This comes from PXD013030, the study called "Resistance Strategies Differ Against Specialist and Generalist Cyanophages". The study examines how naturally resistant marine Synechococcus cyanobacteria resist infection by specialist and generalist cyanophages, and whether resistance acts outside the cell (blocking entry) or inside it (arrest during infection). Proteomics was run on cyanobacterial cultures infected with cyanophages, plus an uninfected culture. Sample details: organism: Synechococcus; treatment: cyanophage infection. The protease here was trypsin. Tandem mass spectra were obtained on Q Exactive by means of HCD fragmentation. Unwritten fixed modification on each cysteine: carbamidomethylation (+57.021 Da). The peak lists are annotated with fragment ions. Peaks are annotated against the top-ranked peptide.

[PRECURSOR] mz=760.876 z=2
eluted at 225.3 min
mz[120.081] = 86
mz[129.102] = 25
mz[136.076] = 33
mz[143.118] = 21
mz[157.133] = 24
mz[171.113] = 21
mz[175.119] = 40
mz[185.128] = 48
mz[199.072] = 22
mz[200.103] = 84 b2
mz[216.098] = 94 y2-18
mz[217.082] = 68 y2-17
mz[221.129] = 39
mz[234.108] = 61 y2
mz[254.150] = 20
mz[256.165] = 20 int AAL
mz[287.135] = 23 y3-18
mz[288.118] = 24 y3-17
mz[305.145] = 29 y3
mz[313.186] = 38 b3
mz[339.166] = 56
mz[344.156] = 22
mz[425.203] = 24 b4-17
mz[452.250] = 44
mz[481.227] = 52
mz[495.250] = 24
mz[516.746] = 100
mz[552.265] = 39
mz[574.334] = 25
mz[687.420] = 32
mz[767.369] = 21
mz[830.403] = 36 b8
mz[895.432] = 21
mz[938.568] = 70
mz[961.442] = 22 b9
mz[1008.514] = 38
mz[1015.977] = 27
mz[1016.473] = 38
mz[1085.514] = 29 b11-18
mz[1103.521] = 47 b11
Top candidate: QALEMGSLMAALAQS
Certainty: very high
Modified residues: none; Molecular formula: C63H109N17O22S2; Intensity explained: 38%; Residues the ladder does not order: Q1-A2, E4-L8, Q14-S15